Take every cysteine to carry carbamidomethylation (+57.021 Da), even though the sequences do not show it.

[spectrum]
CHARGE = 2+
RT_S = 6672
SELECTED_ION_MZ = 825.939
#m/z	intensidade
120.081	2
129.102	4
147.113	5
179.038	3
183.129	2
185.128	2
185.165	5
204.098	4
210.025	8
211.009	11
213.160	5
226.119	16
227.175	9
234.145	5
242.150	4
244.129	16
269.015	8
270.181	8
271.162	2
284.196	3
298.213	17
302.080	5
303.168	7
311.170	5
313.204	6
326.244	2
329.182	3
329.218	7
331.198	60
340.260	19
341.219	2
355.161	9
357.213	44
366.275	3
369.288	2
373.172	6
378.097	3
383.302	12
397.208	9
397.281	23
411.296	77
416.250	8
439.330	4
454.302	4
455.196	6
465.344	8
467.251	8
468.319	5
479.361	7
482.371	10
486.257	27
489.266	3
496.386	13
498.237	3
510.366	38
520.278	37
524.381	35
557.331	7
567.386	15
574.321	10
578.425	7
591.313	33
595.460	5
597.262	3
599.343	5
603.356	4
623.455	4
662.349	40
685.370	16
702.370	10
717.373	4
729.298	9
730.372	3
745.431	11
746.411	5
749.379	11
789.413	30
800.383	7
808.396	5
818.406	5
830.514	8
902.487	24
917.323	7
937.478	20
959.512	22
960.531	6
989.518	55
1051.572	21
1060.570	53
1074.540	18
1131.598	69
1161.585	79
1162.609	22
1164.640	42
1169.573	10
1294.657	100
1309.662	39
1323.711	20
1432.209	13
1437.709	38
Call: [+43.0058]-SLIYAASSLQSGVPSK - 90%
Chemical formula: C72H119N19O25
Theoretical neutral mass: 1649.8625 Da
Matched intensity: 41%
Protein: Immunoglobulin kappa variable 1-16 (IGKV1-16, P04430)
Position in protein: 68-83
Measured neutral mass: 1649.863 Da
Stretches of unproven order: S1-L2, S8-L9, S11-V13
Interpreted peaks: 129.102 -> y1-H2O, 147.113 -> y1, 226.119 -> b2-H2O, 234.145 -> y2, 244.129 -> b2, 311.170 -> int SLQ-H2O, 329.182 -> int SLQ, 329.218 -> a3, 331.198 -> y3, 357.213 -> b3, 486.257 -> y10-H2O(2+), 520.278 -> b4, 574.321 -> y6, 591.313 -> b5, 662.349 -> b6, 702.370 -> y7, 749.379 -> b7, 818.406 -> b8-H2O, 902.487 -> y9, 989.518 -> y10, 1060.570 -> y11, 1131.598 -> y12, 1294.657 -> y13

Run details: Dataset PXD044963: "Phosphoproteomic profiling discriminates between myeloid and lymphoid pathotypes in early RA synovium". The origin of the sample is Homo sapiens. The sample: material: synovial tissue biopsy; clinical group: rheumatoid arthritis, lymphoid pathotype; treatment: none (treatment-naive); extract: total proteome. The protease here was trypsin. Recorded on Q Exactive.